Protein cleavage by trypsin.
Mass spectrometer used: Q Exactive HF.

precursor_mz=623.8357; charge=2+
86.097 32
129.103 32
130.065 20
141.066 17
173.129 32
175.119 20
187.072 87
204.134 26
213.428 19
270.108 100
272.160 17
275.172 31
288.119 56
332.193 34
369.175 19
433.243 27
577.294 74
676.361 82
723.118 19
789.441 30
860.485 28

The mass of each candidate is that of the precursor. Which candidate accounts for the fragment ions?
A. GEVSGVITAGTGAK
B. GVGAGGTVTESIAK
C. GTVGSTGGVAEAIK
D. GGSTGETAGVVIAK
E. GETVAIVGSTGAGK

Best fit: E
How many b and y ions match? 3 for A, 0 for B, 0 for C, 0 for D and 10 for E.

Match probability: 99%
Peak assignments:
86.097 imm L/I
129.103 y1-H2O
187.072 b2
204.134 y2
270.108 b3-H2O
272.160 int(TVA)
275.172 y3
288.119 b3
332.193 y4
369.175 b4-H2O
433.243 y5
577.294 y7
676.361 y8
789.441 y9
860.485 y10